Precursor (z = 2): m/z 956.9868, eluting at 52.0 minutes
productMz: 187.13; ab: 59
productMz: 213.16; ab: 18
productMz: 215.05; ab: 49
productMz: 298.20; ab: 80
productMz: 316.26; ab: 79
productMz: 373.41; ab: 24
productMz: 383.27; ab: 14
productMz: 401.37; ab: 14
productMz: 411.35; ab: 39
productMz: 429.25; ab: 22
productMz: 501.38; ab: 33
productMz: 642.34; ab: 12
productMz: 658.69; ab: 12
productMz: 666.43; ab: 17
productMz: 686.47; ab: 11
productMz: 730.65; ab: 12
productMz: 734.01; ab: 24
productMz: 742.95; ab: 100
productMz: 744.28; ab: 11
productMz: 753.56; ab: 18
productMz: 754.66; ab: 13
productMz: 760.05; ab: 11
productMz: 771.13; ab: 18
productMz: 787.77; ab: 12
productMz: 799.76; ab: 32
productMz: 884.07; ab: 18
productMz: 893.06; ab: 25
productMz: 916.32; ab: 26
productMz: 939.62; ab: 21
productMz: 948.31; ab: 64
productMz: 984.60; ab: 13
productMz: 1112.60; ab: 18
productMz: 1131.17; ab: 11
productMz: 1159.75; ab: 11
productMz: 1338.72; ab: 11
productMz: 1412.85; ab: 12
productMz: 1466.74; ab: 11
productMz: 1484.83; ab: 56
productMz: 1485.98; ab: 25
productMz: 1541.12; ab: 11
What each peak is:
ion	m/z
y12 2+	742.95
b3-H2O	298.20
b3	316.26
prec-H2O 2+	948.31
a2	187.13
y12	1484.83
b2	215.05
b4-H2O	411.35
y4	501.38
y13 2+	799.76
y12 isotope	1485.98
y12-H2O 2+	734.01
y3	373.41
b4	429.25
b15 2+	884.07
b13 2+	771.13
y6	753.56
a4	401.37
b12	1412.85
y9	1159.75
y12-H2O	1466.74
Sequence: TLTLPDLYQDHDKPEK - secure, 99%
PTMs: none | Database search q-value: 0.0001 | Order taken from the database: T1-L2, P5-L7, Y8-D10, H11-D12, P14-E15

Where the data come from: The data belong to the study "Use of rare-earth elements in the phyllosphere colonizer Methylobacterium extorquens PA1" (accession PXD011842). This sample is of Methylorubrum extorquens PA1 origin. Recorded for this sample: strain: PA1; material: bacterial cells. The digesting enzyme was trypsin. Spectra were recorded on Orbitrap Fusion using HCD fragmentation. Fragments were measured at unit resolution, so match them within 0.5 m/z.